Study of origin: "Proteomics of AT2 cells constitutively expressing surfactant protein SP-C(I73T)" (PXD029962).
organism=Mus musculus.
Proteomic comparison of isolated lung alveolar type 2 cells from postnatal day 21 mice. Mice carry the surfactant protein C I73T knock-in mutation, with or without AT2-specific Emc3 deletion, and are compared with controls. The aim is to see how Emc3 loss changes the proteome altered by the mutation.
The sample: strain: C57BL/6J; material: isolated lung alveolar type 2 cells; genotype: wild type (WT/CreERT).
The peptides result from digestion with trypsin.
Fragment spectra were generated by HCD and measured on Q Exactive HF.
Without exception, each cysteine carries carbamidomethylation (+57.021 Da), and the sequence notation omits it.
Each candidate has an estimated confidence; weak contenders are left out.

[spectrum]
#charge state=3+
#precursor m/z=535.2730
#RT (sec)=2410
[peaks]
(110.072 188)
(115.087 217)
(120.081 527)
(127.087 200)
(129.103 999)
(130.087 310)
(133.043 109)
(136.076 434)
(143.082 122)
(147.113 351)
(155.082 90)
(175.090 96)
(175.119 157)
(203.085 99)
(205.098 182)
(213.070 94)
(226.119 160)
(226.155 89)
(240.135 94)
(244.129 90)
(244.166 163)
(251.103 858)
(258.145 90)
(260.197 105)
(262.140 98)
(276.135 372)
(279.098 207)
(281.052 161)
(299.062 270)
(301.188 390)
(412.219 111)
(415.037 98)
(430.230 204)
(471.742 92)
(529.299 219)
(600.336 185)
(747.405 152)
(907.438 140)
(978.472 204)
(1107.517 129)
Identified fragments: 147.113 y1 +K; 262.140 y2 +D; 279.098 b2 +DY; 129.103 y1-H2O; 130.087 y1-NH3; 244.129 y2-H2O; 251.103 a2; 136.076 Y immonium
Best match: DYVPPTANLDQKDK
Certainty: 0.60
Competing matches: none found
Precursor neutral mass: 1602.797 Da